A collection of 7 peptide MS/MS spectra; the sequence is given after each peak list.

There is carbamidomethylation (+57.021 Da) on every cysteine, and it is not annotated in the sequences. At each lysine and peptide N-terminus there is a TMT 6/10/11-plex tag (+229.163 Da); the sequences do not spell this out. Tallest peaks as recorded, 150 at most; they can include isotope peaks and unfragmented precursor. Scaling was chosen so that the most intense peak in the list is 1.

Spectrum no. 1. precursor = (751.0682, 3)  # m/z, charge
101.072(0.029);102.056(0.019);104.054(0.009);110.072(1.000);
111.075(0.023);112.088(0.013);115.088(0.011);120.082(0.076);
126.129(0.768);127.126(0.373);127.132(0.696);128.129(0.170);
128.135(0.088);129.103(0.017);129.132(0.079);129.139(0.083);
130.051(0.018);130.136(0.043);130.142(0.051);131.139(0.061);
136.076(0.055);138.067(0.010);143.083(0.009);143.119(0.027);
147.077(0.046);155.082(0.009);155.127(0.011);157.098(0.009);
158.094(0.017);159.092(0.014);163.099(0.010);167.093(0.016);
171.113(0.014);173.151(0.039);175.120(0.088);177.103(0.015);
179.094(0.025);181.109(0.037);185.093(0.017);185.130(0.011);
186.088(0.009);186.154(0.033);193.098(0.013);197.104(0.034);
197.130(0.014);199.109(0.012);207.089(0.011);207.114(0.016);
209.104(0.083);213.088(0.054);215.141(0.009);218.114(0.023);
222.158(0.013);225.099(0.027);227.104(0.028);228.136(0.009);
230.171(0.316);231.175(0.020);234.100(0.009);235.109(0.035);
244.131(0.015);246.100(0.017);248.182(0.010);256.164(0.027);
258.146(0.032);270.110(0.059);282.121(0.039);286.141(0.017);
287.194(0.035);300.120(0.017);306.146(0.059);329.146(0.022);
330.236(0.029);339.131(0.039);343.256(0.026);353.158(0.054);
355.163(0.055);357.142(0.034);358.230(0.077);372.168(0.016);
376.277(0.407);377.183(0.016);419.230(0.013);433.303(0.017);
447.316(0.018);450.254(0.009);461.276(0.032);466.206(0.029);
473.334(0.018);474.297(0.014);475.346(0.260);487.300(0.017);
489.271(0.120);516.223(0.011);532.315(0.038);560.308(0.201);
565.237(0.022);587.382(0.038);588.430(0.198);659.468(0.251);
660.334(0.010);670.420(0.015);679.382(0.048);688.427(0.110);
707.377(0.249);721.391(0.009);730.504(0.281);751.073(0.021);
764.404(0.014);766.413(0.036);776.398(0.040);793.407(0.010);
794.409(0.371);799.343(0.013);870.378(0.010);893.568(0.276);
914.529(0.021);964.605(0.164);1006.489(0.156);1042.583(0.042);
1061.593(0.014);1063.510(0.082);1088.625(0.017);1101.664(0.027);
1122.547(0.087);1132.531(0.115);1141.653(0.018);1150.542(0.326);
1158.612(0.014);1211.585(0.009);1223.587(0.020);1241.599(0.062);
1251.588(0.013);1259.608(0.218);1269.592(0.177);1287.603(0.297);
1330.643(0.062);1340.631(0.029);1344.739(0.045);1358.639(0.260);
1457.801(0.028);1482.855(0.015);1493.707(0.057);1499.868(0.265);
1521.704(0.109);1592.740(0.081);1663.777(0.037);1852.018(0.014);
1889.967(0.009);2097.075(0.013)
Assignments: 376.277 is y1 +K, 475.346 is y2 +V, 588.430 is y3 +L, 659.468 is y4 +A, 330.236 is y4^2+, 730.504 is y5 +A, 893.568 is y6 +Y, 964.605 is y7 +A, 1101.664 is y8 +H, 1457.801 is y12, 287.194 is b1 +G, 358.230 is b2 +A, 489.271 is b3 +M, 560.308 is b4 +A, 707.377 is b5 +F, 794.409 is b6 +S, 1006.489 is b8 +PD, 1063.510 is b9 +G, 1150.542 is b10 +S, 1287.603 is b11 +H, 1358.639 is b12 +A, 1521.704 is b13 +Y, 1592.740 is b14 +A, 1663.777 is b15 +A, 474.297 is y7-NH3^2+, 764.404 is y13-NH3^2+, 776.398 is b6-H2O, 1132.531 is b10-H2O, 1269.592 is b11-H2O, 1340.631 is b12-H2O, 461.276 is a3, 532.315 is a4, 679.382 is a5, 766.413 is a6, 1122.547 is a10, 1259.608 is a11, 1330.643 is a12, 1493.707 is a13, 751.073 is precursor^3+, 115.088 is int AA-CO, 143.083 is int AA, 157.098 is int SP-CO, 181.109 is int HA-CO, 185.093 is int SP, 185.130 is int AL, 197.104 is int SH-CO, 207.089 is int SH-H2O, 207.114 is int FS-CO, 209.104 is int HA, 213.088 is int PD, 225.099 is int SH, 235.109 is int FS, 256.164 is int AAL, 270.110 is int PDG, 282.121 is int GSH, 300.120 is int SPD, 306.146 is int AFS, 353.158 is int GSHA, 357.142 is int SPDG, 372.168 is int HAY, 377.183 is int AYAA, 419.230 is int YAAL, 565.237 is int PDGSHA, 104.054 is M immonium, 110.072 is H immonium, 120.082 is F immonium, 136.076 is Y immonium, 230.171 is whole tag, 126.129 is reporter ion, 127.126 is reporter ion, 127.132 is reporter ion, 128.129 is reporter ion, 128.135 is reporter ion, 129.132 is reporter ion, 129.139 is reporter ion, 130.136 is reporter ion, 130.142 is reporter ion, 131.139 is reporter ion, 111.075 is H immonium M+1, 231.175 is whole tag M+1
Peptide call: GAMAFSPDGSHAYAALVK
Chance of being right: 99%
Backbone bonds with an ion: 16 of 17
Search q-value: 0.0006

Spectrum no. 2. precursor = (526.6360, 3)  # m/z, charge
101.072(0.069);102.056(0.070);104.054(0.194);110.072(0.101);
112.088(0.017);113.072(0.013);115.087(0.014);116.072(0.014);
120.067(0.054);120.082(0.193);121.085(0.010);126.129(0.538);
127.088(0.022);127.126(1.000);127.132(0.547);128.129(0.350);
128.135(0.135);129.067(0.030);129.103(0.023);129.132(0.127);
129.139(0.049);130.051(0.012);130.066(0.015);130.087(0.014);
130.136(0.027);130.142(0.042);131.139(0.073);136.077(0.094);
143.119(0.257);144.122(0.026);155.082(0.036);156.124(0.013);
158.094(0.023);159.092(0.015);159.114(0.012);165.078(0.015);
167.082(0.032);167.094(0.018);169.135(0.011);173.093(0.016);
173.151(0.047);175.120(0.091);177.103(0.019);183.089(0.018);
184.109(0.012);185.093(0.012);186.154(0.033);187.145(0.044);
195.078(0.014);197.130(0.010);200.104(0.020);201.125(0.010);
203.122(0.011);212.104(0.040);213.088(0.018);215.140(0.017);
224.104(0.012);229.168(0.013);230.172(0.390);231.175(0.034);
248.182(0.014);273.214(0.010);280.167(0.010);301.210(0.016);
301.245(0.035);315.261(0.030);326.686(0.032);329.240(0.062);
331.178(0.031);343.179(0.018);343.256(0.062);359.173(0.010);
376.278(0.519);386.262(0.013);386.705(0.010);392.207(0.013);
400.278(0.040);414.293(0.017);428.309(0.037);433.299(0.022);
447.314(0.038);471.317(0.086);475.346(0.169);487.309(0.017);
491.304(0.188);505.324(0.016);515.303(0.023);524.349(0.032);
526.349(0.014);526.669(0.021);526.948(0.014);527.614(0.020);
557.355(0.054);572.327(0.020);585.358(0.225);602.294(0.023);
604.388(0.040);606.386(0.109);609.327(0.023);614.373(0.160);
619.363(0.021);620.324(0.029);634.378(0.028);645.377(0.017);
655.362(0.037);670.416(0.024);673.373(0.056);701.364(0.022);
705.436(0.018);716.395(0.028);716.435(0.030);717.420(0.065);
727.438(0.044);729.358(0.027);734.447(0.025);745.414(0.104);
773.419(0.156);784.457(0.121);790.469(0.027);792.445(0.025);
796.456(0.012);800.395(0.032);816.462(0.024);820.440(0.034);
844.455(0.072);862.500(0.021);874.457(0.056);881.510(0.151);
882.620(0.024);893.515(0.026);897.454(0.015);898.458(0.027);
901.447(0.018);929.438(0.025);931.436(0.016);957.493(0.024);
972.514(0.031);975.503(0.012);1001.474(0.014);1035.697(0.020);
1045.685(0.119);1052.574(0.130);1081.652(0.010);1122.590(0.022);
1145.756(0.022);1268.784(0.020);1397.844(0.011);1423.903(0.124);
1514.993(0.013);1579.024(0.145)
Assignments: 376.278 is y1 +K, 475.346 is y2 +V, 606.386 is y3 +M, 734.447 is y4 +Q, 862.500 is y6 +GA, 343.256 is b1 +L, 471.317 is b2 +Q, 585.358 is b3 +N, 716.395 is b4 +M, 773.419 is b5 +G, 844.455 is b6 +A, 972.514 is b7 +Q, 716.435 is y4-H2O, 717.420 is y4-NH3, 315.261 is a1, 557.355 is a3, 816.462 is a6, 101.072 is Q immonium, 104.054 is M immonium, 230.172 is whole tag, 126.129 is reporter ion, 127.126 is reporter ion, 127.132 is reporter ion, 128.129 is reporter ion, 128.135 is reporter ion, 129.132 is reporter ion, 129.139 is reporter ion, 130.136 is reporter ion, 130.142 is reporter ion, 131.139 is reporter ion, 231.175 is whole tag M+1
Peptide call: LQNMGAQMVK
Chance of being right: 99%
Backbone bonds with an ion: 9 of 9
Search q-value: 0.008

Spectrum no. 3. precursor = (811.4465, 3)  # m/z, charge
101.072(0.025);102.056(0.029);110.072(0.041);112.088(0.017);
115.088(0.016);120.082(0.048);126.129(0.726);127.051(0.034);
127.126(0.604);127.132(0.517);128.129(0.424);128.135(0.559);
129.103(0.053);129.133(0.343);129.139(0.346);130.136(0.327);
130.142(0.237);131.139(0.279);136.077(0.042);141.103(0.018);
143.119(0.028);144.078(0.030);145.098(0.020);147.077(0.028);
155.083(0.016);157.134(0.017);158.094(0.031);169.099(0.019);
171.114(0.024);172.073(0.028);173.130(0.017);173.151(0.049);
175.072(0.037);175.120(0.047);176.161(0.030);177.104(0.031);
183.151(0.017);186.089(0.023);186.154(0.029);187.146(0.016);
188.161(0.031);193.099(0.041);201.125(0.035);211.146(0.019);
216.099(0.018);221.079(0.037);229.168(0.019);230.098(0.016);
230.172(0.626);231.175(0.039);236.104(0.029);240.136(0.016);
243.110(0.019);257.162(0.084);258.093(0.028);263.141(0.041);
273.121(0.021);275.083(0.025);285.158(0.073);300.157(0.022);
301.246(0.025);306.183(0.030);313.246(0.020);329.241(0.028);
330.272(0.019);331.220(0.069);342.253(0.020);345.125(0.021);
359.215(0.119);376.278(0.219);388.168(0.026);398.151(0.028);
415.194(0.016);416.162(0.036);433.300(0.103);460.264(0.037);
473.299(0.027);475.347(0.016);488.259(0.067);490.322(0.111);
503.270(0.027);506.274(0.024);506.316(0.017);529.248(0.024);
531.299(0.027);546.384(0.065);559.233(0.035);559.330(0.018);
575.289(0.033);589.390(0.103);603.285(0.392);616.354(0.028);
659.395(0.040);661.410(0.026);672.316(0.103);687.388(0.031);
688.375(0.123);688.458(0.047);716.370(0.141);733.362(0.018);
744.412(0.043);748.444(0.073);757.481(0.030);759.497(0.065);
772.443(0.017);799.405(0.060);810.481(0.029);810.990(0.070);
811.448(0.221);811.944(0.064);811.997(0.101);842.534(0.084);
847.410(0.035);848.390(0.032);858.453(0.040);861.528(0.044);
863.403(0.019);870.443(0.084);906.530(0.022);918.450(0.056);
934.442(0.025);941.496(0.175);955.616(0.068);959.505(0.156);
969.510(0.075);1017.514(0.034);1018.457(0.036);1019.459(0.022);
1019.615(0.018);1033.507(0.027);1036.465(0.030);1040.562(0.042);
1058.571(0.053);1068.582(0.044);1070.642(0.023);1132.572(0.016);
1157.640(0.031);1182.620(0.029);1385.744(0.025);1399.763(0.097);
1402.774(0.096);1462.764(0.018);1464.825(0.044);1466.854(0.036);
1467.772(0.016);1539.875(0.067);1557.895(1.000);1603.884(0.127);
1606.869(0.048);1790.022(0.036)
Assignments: 376.278 is y1 +K, 433.300 is y2 +G, 546.384 is y3 +I, 661.410 is y4 +D, 748.444 is y5 +S, 861.528 is y6 +I, 329.241 is b1 +V, 559.330 is b3 +TE, 616.354 is b4 +G, 687.388 is b5 +A, 744.412 is b6 +G, 858.453 is b7 +N, 959.505 is b8 +T, 1058.571 is b9 +V, 1157.640 is b10 +V, 941.496 is b8-H2O, 1040.562 is b9-H2O, 301.246 is a1, 659.395 is a5, 186.089 is int GAG, 243.110 is int AGN, 273.121 is int GNT, 102.056 is E immonium, 230.172 is whole tag, 126.129 is reporter ion, 127.126 is reporter ion, 127.132 is reporter ion, 128.129 is reporter ion, 128.135 is reporter ion, 129.133 is reporter ion, 129.139 is reporter ion, 130.136 is reporter ion, 130.142 is reporter ion, 131.139 is reporter ion, 231.175 is whole tag M+1
Peptide call: VTEGAGNTVVATGNAISDIGK
Chance of being right: 90%
Backbone bonds with an ion: 15 of 20
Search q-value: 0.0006

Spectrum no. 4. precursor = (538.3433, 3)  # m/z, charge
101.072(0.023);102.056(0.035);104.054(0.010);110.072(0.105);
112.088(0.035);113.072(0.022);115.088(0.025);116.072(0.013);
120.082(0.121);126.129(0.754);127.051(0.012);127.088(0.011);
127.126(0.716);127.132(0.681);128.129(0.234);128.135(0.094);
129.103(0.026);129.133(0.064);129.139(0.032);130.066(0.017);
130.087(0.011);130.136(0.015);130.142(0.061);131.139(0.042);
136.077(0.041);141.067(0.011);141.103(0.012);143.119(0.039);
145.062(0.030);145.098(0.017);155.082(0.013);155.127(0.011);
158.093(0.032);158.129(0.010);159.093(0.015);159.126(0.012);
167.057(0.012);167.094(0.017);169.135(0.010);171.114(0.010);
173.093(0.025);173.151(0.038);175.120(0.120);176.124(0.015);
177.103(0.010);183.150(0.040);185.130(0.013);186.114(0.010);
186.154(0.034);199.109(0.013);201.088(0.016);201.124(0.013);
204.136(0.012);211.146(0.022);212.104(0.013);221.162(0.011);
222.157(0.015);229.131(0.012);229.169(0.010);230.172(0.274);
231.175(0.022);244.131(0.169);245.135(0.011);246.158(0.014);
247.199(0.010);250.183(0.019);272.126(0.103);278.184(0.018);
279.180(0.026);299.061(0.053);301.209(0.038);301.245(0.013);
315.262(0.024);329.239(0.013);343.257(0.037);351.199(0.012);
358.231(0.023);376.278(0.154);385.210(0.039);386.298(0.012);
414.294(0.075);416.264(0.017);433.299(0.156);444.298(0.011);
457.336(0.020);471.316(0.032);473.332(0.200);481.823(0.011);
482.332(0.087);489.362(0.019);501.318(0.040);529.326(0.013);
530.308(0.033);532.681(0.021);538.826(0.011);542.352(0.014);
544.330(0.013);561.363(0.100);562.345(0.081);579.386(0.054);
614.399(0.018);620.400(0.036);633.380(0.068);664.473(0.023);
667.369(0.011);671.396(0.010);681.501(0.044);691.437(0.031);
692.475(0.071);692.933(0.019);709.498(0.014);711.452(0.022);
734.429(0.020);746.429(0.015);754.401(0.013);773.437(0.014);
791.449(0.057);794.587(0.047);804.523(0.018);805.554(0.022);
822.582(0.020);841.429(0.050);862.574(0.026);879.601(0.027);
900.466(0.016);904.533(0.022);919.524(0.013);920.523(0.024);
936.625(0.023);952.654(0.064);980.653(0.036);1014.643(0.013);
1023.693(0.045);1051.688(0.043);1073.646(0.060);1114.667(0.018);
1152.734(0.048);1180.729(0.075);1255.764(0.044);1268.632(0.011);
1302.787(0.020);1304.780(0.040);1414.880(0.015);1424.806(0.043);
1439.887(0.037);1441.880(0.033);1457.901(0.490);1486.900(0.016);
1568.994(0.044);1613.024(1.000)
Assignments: 376.278 is y1 +K, 433.299 is y2 +G, 562.345 is y3 +E, 633.380 is y4 +A, 734.429 is y5 +T, 791.449 is y6 +G, 904.533 is y7 +L, 1114.667 is y9 +PL, 343.257 is b1 +L, 250.183 is b2^2+ +R, 709.498 is b4 +PL, 822.582 is b5 +L, 879.601 is b6 +G, 980.653 is b7 +T, 1051.688 is b8 +A, 1180.729 is b9 +E, 544.330 is y3-H2O, 773.437 is y6-H2O, 482.332 is b2-NH3, 579.386 is b3-NH3, 692.475 is b4-NH3, 805.554 is b5-NH3, 862.574 is b6-NH3, 481.823 is b7-H2O^2+, 315.262 is a1, 681.501 is a4, 794.587 is a5, 952.654 is a7, 1023.693 is a8, 1152.734 is a9, 1613.024 is precursor, 102.056 is E immonium, 112.088 is R-NH3 immonium, 230.172 is whole tag, 126.129 is reporter ion, 127.126 is reporter ion, 127.132 is reporter ion, 128.129 is reporter ion, 128.135 is reporter ion, 129.133 is reporter ion, 129.139 is reporter ion, 130.136 is reporter ion, 130.142 is reporter ion, 131.139 is reporter ion, 231.175 is whole tag M+1
Peptide call: LRPLLGTAEGK
Chance of being right: 99%
Backbone bonds with an ion: 9 of 10
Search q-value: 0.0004

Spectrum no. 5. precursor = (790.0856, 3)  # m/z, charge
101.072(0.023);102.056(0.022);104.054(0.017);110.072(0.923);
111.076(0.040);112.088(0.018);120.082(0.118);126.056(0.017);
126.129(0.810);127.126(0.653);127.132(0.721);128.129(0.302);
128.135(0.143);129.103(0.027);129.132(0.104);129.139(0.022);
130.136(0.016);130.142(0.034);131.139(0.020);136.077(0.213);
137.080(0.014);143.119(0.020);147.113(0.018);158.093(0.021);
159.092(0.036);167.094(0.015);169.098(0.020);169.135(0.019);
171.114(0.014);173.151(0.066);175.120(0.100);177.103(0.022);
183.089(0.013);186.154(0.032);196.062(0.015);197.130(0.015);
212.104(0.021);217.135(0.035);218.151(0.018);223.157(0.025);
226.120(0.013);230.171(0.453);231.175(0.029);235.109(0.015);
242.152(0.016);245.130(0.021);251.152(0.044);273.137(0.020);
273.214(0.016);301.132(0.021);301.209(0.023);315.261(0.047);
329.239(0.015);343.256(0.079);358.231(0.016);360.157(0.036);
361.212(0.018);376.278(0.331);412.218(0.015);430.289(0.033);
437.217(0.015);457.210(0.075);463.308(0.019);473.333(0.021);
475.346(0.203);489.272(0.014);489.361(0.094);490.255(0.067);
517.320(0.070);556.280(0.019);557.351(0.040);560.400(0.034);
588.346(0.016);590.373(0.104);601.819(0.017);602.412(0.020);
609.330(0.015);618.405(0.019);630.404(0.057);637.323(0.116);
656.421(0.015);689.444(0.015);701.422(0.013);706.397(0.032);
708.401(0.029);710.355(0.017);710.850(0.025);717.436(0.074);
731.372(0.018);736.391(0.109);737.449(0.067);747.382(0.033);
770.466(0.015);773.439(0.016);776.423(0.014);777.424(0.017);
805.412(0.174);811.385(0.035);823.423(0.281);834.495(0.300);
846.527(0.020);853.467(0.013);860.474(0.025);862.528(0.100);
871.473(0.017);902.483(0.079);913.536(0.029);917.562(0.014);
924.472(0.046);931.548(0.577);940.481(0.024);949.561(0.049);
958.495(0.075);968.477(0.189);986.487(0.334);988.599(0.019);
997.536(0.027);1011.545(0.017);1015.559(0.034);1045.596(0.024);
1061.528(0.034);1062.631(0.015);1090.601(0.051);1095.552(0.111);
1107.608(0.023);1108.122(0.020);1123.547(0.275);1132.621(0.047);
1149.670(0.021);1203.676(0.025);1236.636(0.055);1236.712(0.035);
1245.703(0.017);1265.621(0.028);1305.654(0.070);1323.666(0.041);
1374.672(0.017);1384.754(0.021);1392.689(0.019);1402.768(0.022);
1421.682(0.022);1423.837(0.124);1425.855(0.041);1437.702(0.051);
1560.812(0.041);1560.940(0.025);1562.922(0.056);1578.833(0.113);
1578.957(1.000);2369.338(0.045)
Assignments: 376.278 is y1 +K, 475.346 is y2 +V, 590.373 is y3 +D, 737.449 is y4 +F, 834.495 is y5 +P, 931.548 is y6 +P, 1045.596 is y7 +N, 1132.621 is y8 +S, 1245.703 is y9 +L, 361.212 is b1 +M, 490.255 is b2 +E, 637.323 is b3 +F, 736.391 is b4 +V, 823.423 is b5 +S, 986.487 is b6 +Y, 1123.547 is b7 +H, 1236.636 is b8 +L, 1323.666 is b9 +S, 1437.702 is b10 +N, 913.536 is y6-H2O, 805.412 is b5-H2O, 968.477 is b6-H2O, 1305.654 is b9-H2O, 710.355 is b10-H2O^2+, 710.850 is b10-NH3^2+, 609.330 is a3, 708.401 is a4, 958.495 is a6, 1095.552 is a7, 212.104 is int NP, 217.135 is int PF-CO, 223.157 is int HL-CO, 245.130 is int PF, 251.152 is int HL, 273.137 is int YH-CO, 301.132 is int YH, 360.157 is int PFD, 412.218 is int LSNP, 457.210 is int PPFD, 556.280 is int PPFDV, 102.056 is E immonium, 104.054 is M immonium, 110.072 is H immonium, 120.082 is F immonium, 136.077 is Y immonium, 230.171 is whole tag, 126.129 is reporter ion, 127.126 is reporter ion, 127.132 is reporter ion, 128.129 is reporter ion, 128.135 is reporter ion, 129.132 is reporter ion, 129.139 is reporter ion, 130.136 is reporter ion, 130.142 is reporter ion, 131.139 is reporter ion, 111.076 is H immonium M+1, 137.080 is Y immonium M+1, 231.175 is whole tag M+1
Peptide call: MEFVSYHLSNPPFDVK
Chance of being right: 99%
Backbone bonds with an ion: 15 of 15
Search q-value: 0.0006

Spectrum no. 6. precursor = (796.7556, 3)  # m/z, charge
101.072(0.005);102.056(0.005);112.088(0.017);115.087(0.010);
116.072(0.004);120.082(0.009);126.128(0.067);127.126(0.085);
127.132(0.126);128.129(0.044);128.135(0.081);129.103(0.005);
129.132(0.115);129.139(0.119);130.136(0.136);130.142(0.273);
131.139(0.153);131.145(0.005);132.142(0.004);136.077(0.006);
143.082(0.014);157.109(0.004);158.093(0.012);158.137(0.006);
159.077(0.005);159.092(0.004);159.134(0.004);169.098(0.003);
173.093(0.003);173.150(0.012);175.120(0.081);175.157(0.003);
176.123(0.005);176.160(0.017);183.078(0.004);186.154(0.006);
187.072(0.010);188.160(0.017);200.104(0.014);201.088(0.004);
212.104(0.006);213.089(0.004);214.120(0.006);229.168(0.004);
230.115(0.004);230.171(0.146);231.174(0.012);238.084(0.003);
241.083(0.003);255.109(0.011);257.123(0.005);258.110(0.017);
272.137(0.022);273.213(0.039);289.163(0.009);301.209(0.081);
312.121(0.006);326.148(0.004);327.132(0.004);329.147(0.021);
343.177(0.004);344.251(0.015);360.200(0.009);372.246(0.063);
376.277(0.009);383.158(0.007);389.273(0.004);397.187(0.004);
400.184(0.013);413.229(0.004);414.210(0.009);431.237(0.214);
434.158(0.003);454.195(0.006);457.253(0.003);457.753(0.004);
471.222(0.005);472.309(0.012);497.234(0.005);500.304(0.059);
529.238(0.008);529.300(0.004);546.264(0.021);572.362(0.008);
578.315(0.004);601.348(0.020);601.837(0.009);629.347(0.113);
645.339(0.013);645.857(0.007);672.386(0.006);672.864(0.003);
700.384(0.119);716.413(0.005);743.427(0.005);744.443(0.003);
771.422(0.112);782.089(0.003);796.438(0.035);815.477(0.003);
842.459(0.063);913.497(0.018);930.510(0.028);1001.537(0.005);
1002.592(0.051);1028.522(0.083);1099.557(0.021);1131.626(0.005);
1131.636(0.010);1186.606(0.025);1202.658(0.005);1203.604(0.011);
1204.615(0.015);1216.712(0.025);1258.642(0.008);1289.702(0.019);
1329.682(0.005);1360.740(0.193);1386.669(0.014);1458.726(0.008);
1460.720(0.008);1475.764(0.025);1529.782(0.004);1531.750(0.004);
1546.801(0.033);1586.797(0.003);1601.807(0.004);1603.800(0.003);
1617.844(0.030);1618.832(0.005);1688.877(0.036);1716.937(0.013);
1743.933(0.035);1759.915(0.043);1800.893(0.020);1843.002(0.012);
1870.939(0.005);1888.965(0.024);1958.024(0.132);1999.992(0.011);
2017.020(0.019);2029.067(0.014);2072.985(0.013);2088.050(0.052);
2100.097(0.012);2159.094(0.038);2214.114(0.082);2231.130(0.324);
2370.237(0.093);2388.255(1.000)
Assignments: 175.120 is y1 +R, 289.163 is y2 +N, 360.200 is y3 +A, 431.237 is y4 +A, 546.264 is y5 +D, 645.339 is y6 +V, 1002.592 is y7 +K, 1131.636 is y8 +E, 601.837 is y9^2+ +A, 1289.702 is y10 +S, 1360.740 is y11 +A, 1475.764 is y12 +D, 1546.801 is y13 +A, 1617.844 is y14 +A, 1688.877 is y15 +A, 1759.915 is y16 +A, 1888.965 is y17 +E, 2017.020 is y18 +Q, 2088.050 is y19 +A, 301.209 is b1 +A, 372.246 is b2 +A, 500.304 is b3 +Q, 629.347 is b4 +E, 700.384 is b5 +A, 771.422 is b6 +A, 842.459 is b7 +A, 913.497 is b8 +A, 1028.522 is b9 +D, 1099.557 is b10 +A, 1386.669 is b13 +SAE, 1743.933 is b14 +K, 1843.002 is b15 +V, 1958.024 is b16 +D, 2029.067 is b17 +A, 2100.097 is b18 +A, 157.109 is y1-H2O, 158.093 is y1-NH3, 272.137 is y2-NH3, 343.177 is y3-NH3, 413.229 is y4-H2O, 414.210 is y4-NH3, 529.238 is y5-NH3, 1529.782 is y13-NH3, 1870.939 is y17-H2O, 1999.992 is y18-NH3, 273.213 is a1, 344.251 is a2, 472.309 is a3, 601.348 is a4, 672.386 is a5, 743.427 is a6, 2388.255 is precursor, 115.087 is int AA-CO, 143.082 is int AA, 159.077 is int AS, 173.093 is int EA-CO, 183.078 is int EA-H2O, 187.072 is int AD, 200.104 is int AQ, 201.088 is int EA, 212.104 is int ASA-H2O, 214.120 is int AAA, 230.115 is int ASA, 257.123 is int AAN, 258.110 is int QE, 329.147 is int AQE, 400.184 is int AQEA, 572.362 is int KVD, 101.072 is Q immonium, 102.056 is E immonium, 112.088 is R-NH3 immonium, 230.171 is whole tag, 126.128 is reporter ion, 127.126 is reporter ion, 127.132 is reporter ion, 128.129 is reporter ion, 128.135 is reporter ion, 129.132 is reporter ion, 129.139 is reporter ion, 130.136 is reporter ion, 130.142 is reporter ion, 131.139 is reporter ion, 131.145 is reporter ion, 132.142 is reporter ion M+1, 176.123 is y1 M+1, 231.174 is whole tag M+1
Peptide call: AAQEAAAADASAEKVDAANR
Chance of being right: 99%
Backbone bonds with an ion: 19 of 19
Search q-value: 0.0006

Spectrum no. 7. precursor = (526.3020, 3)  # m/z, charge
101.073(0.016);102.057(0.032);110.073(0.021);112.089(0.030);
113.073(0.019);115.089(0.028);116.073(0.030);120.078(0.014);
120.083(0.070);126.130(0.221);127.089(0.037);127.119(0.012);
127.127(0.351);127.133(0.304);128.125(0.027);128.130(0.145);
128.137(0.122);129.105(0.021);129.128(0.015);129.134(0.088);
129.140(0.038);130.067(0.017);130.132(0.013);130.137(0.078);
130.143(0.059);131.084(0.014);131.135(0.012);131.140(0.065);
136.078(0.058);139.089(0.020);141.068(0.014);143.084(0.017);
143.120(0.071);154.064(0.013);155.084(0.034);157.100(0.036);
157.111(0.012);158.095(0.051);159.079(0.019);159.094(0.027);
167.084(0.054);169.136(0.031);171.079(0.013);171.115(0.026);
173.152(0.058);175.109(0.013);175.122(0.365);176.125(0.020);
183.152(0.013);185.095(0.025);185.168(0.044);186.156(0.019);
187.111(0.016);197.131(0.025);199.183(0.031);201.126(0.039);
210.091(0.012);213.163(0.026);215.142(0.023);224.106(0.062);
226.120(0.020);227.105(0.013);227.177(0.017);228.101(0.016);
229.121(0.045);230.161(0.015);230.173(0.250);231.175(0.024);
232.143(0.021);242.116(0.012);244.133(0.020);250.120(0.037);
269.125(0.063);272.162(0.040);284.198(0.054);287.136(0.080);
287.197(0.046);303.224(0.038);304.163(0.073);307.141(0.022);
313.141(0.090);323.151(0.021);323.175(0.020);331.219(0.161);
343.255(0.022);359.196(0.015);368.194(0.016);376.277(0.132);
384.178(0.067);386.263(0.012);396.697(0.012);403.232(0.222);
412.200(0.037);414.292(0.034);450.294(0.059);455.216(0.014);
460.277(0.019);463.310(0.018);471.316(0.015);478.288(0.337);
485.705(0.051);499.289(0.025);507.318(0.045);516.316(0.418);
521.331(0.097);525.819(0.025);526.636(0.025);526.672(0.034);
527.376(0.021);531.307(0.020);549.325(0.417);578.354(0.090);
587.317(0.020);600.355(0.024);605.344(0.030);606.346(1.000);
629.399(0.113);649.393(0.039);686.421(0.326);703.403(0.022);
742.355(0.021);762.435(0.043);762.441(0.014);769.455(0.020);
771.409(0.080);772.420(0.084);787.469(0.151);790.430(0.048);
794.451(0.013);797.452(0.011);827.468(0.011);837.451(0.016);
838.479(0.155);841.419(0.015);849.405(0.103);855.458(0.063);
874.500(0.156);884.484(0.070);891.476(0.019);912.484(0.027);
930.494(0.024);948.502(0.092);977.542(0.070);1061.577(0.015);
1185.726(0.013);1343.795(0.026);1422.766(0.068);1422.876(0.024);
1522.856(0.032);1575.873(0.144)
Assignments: 175.122 is y1 +R, 304.163 is y2 +E, 403.232 is y3 +V, 516.316 is y4 +I, 629.399 is y5 +I, 686.421 is y6 +G, 787.469 is y7 +T, 874.500 is y8 +S, 331.219 is b1 +T, 478.288 is b2 +F, 549.325 is b3 +A, 606.346 is b4 +G, 703.403 is b5 +P, 790.430 is b6 +S, 891.476 is b7 +T, 948.502 is b8 +G, 1061.577 is b9 +I, 158.095 is y1-NH3, 287.136 is y2-NH3, 499.289 is y4-NH3, 769.455 is y7-H2O, 460.277 is b2-H2O, 772.420 is b6-H2O, 930.494 is b8-H2O, 303.224 is a1, 450.294 is a2, 521.331 is a3, 578.354 is a4, 762.435 is a6, 155.084 is int GP, 224.106 is int GPS-H2O, 226.120 is int AGP, 227.177 is int II, 229.121 is int VE, 242.116 is int GPS, 272.162 is int TGI, 284.198 is int GII, 359.196 is int STGI, 120.083 is F immonium, 230.173 is whole tag, 126.130 is reporter ion, 127.119 is reporter ion, 127.127 is reporter ion, 127.133 is reporter ion, 128.125 is reporter ion, 128.130 is reporter ion, 128.137 is reporter ion, 129.128 is reporter ion, 129.134 is reporter ion, 129.140 is reporter ion, 130.132 is reporter ion, 130.137 is reporter ion, 130.143 is reporter ion, 131.135 is reporter ion, 131.140 is reporter ion, 176.125 is y1 M+1, 231.175 is whole tag M+1
Peptide call: TFAGPSTGIIVER
Chance of being right: 99%
Backbone bonds with an ion: 12 of 12
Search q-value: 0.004

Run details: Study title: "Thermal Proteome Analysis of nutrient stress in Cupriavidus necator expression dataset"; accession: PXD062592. The sample derives from Cupriavidus necator H16. The digesting enzyme was trypsin. For these measurements the instrument was Q Exactive. Charge deconvolution was applied to those fragments whose charge was readable.